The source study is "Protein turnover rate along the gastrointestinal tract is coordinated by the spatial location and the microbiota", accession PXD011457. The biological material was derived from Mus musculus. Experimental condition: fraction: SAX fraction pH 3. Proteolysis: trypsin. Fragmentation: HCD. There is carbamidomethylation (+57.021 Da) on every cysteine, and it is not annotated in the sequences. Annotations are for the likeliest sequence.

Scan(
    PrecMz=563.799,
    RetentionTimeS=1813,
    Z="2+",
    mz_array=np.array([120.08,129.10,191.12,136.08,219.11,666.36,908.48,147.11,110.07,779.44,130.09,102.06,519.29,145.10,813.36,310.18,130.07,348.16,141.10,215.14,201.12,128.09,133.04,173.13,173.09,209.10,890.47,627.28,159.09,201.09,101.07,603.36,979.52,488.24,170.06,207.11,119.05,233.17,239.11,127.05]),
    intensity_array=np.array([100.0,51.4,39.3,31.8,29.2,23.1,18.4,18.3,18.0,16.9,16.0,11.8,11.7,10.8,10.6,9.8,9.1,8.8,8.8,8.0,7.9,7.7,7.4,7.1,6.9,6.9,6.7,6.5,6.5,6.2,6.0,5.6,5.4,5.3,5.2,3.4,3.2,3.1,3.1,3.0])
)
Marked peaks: 147.11: y1 +K, 519.29: y4 +SRE, 666.36: y5 +F, 779.44: y6 +L, 908.48: y7 +E, 979.52: y8 +A, 219.11: b2 +FA, 348.16: b3 +E, 129.10: y1-H2O, 130.09: y1-NH3, 890.47: y7-H2O, 191.12: a2, 173.09: int AE-CO, 201.09: int AE, 102.06: imm E, 120.08: imm F
Peptide: FAELFSREK [99%]
Modifications: none
Formula: C52H79N13O15
Monoisotopic mass: 1125.5819 Da
Bonds covered: 6 of 8
Protein: Signal-induced proliferation-associated 1-like protein 3 (Sipa1l3, G3X9J0)
Position in protein: 1765-1773
Taxon: Mus musculus
Observed mass: 1125.583 Da